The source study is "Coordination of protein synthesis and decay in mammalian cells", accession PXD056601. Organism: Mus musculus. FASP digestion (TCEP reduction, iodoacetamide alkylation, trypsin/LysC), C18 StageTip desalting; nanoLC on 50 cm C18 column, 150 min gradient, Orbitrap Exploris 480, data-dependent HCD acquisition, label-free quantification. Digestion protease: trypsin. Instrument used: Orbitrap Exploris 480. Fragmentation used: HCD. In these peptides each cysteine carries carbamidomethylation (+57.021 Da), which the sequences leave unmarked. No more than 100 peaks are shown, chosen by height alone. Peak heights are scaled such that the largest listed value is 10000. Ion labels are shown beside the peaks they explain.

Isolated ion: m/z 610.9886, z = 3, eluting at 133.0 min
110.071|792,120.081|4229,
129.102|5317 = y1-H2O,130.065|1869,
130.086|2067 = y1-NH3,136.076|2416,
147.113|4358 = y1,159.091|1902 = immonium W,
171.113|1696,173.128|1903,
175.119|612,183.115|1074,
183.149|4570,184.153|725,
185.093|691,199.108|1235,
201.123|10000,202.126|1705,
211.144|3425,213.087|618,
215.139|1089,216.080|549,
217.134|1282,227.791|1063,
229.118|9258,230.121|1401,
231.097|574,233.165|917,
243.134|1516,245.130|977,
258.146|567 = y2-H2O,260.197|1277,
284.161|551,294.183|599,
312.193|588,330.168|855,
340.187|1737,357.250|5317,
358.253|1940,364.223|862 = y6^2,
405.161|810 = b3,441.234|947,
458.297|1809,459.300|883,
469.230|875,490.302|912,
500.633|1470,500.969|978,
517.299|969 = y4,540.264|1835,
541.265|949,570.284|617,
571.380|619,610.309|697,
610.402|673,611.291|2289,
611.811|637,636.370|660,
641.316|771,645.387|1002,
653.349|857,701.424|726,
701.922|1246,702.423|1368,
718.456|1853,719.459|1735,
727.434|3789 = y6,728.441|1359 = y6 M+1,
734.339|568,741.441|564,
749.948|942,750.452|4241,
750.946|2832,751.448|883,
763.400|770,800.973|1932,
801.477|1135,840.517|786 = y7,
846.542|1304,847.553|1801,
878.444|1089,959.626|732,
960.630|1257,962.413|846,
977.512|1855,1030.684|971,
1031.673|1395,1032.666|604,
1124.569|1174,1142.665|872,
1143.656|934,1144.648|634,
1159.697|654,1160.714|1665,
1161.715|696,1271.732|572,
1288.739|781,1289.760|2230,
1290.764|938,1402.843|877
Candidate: CLMAWESIIPLLQEK (confidence 90%)
Modifications: only the fixed ones; Formula: C83H135N19O23S2; Intensity explained: 15%; Backbone bonds with an ion: 5 of 14; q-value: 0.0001; Neutral mass: 1829.944 Da
Probably co-isolated: VETPLEEAIKFLTPLK, charge 3, m/z 610.02; its peaks: b2 (229.118), y2 (260.197), b3 (330.168), y3 (357.250), y4 (458.297), y5 (571.380), y7 (846.542), y8 (959.626)